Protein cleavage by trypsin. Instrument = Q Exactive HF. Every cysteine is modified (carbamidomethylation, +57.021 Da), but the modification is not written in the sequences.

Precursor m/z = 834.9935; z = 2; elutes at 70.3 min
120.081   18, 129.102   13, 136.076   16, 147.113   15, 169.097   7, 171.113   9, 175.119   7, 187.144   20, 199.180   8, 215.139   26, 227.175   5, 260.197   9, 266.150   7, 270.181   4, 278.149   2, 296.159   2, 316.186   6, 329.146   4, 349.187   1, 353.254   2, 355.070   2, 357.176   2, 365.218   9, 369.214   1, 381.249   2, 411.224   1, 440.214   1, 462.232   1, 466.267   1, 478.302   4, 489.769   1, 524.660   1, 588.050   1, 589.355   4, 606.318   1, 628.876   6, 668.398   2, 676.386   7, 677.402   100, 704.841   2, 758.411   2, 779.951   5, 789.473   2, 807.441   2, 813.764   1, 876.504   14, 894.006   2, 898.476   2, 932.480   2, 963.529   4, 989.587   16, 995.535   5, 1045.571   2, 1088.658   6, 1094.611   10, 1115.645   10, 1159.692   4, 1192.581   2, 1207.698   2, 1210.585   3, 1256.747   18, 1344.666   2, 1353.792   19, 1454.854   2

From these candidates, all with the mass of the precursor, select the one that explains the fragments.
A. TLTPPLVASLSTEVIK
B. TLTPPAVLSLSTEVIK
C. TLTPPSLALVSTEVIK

B; TLTPPAVLSLSTEVIK.

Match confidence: firm
Ions assigned:
147.113: y1
260.197: y2
589.355: y5
676.386: y6
789.473: y7
876.504: y8
989.587: y9
1088.658: y10
1159.692: y11
1256.747: y12
628.876: y12^2
1353.792: y13
677.402: y13^2
1454.854: y14
215.139: b2
316.186: b3
129.102: y1-18
668.398: y13-18^2
187.144: a2
169.097: int. PA
171.113: int. AV
266.150: int. PPA
278.149: int. TPP-18
296.159: int. TPP
365.218: int. PPAV
381.249: int. PAVL
478.302: int. PPAVL